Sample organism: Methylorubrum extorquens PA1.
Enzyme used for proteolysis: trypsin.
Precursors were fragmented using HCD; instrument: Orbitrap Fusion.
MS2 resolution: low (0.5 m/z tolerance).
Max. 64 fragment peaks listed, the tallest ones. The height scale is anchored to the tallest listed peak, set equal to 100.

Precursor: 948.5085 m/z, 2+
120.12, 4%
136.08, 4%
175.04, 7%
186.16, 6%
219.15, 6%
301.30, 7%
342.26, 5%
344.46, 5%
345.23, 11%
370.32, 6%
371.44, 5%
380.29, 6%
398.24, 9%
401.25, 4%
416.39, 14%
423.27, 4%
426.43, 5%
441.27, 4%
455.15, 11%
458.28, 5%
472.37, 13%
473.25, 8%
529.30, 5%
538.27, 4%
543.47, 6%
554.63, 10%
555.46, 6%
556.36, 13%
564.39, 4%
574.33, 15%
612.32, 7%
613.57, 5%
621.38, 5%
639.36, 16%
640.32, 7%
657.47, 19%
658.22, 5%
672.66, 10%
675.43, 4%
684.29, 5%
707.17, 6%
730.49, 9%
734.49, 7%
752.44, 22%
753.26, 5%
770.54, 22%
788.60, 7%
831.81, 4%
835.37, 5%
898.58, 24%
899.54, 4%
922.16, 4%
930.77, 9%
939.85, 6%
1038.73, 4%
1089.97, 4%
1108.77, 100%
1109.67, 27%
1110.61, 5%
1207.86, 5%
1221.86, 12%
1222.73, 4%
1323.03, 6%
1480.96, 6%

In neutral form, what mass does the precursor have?
(m/z − 1.00728) × 2 = 1895.002 Da.

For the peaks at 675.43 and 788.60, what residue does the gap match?
A residue mass of 113.08, that of leucine or isoleucine (L/I), matches the observed gap of 113.17.

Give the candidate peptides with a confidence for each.
DTAGAGTTLPLPEAEALLR
Confidence in the match: secure
Competing matches: none close

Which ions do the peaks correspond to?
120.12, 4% none
136.08, 4% none
175.04, 7% y1
186.16, 6% none
219.15, 6% none
301.30, 7% none
342.26, 5% none
344.46, 5% none
345.23, 11% b4
370.32, 6% none
371.44, 5% none
380.29, 6% none
398.24, 9% b5-H2O
401.25, 4% y3
416.39, 14% b5
423.27, 4% none
426.43, 5% none
441.27, 4% none
455.15, 11% b6-H2O
458.28, 5% none
472.37, 13% y4
473.25, 8% none
529.30, 5% none
538.27, 4% none
543.47, 6% none
554.63, 10% none
555.46, 6% none
556.36, 13% b7-H2O
564.39, 4% none
574.33, 15% b7
612.32, 7% none
613.57, 5% none
621.38, 5% none
639.36, 16% none
640.32, 7% none
657.47, 19% b8-H2O
658.22, 5% none
672.66, 10% y6
675.43, 4% b8
684.29, 5% none
707.17, 6% none
730.49, 9% none
734.49, 7% none
752.44, 22% none
753.26, 5% none
770.54, 22% b9-H2O
788.60, 7% b9
831.81, 4% none
835.37, 5% none
898.58, 24% y8
899.54, 4% y8 M+1
922.16, 4% none
930.77, 9% none
939.85, 6% none
1038.73, 4% none
1089.97, 4% none
1108.77, 100% y10
1109.67, 27% y10 M+1
1110.61, 5% none
1207.86, 5% none
1221.86, 12% y11
1222.73, 4% y11 M+1
1323.03, 6% y12
1480.96, 6% y14

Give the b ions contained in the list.
b4, b5, b7, b8 and b9.